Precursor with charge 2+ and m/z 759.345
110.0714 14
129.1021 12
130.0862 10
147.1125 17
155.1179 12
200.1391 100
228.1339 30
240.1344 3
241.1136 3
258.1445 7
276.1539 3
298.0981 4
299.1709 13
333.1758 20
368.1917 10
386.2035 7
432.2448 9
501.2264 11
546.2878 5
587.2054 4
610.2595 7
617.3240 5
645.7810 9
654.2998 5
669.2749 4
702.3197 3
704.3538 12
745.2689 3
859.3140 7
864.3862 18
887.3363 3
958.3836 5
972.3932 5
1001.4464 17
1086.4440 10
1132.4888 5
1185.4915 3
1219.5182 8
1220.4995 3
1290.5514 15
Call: [Carbamidomethyl]-GIASMHC[Carbamidomethyl]SANVGEK, 0.80
Ions assigned: 110.07 = imm H; 129.10 = y1-H2O; 130.09 = y1-NH3; 147.11 = y1; 200.14 = a2; 228.13 = b2; 258.14 = y2-H2O; 276.15 = y2; 298.10 = int(HC[Carbamidomethyl]); 299.17 = b3; 333.18 = y3; 368.19 = b4-H2O; 386.20 = b4; 432.24 = y4; 501.23 = y9(2+); 546.29 = y5; 610.26 = y11(2+); 617.32 = y6; 645.78 = y12(2+); 654.30 = b6; 702.32 = y13(2+); 704.35 = y7; 864.39 = y8; 972.39 = b9; 1001.45 = y9; 1086.44 = b10; 1132.49 = y10; 1219.52 = y11; 1290.55 = y12

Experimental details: The sample was prepared from Escherichia coli. Digestion: trypsin. Which instrument and fragmentation? Q Exactive and HCD.